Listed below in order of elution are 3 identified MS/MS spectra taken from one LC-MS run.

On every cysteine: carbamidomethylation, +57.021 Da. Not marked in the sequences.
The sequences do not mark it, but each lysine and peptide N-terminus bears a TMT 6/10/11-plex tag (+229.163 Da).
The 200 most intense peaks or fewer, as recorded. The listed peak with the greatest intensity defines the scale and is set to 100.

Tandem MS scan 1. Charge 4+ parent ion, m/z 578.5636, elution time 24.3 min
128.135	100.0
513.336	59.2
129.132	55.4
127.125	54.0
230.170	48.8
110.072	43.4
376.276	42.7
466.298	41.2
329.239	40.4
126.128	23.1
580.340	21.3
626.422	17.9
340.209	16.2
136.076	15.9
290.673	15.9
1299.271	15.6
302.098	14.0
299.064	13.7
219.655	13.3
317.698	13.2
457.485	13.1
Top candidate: VHNVEAGEDLTYQIHK (90%)
PTMs: only the fixed ones
Theoretical neutral mass: 2310.2374 Da
Explained intensity: 90%
Peak assignments: y1 376.28; y2 513.34; y3 626.42; b1 329.24; b2 466.30; b3 580.34; b3^2+ 290.67; b4^2+ 340.21; int. GED 302.10; immonium H 110.07; immonium Y 136.08; cleaved tag 230.17; tag reporter 126.13; tag reporter 127.13; tag reporter 128.14; tag reporter 129.13

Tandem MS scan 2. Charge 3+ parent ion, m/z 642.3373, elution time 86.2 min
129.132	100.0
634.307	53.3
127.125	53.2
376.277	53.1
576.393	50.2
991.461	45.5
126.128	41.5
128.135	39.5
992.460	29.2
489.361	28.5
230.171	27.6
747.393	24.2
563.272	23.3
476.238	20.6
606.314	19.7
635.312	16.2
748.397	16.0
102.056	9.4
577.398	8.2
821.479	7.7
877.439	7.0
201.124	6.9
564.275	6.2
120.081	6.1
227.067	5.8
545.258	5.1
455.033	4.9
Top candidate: MDSALEDLNMSLK (99%)
PTMs: only the fixed ones
Theoretical neutral mass: 1924.0051 Da
Explained intensity: 97%
Peak assignments: y1 376.28; y2 489.36; y3 576.39; y5 821.48; b2 476.24; b3 563.27; b4 634.31; b5 747.39; b7 991.46; b3-H2O 545.26; a4 606.31; int. SL 201.12; immonium E 102.06; cleaved tag 230.17; tag reporter 126.13; tag reporter 127.13; tag reporter 128.14; tag reporter 129.13; b3 13C 564.28; y3 13C 577.40; b4 13C 635.31; b5 13C 748.40; b7 13C 992.46

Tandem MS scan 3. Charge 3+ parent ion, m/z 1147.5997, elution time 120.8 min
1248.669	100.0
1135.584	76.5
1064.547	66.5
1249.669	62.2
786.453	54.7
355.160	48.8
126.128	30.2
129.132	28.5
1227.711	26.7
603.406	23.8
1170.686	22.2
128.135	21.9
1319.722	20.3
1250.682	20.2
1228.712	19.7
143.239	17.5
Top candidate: SILGGEYDALPEQAFYMVGPIEEVVQK (90%)
PTMs: only the fixed ones
Theoretical neutral mass: 3439.7991 Da
Explained intensity: 94%
Peak assignments: y3 603.41; y8 1170.69; y9 1227.71; b6 786.45; b8 1064.55; b9 1135.58; b10 1248.67; int. PEQ 355.16; tag reporter 126.13; tag reporter 128.14; tag reporter 129.13; y9 13C 1228.71; b10 13C 1249.67; b10 13C2 1250.68

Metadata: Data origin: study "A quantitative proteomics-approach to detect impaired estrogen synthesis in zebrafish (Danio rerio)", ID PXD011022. Source organism: Danio rerio. Experimental condition: material: testis; time: 21 days exposure. Enzymatic digestion was performed using trypsin. Note that the instrument was Q Exactive.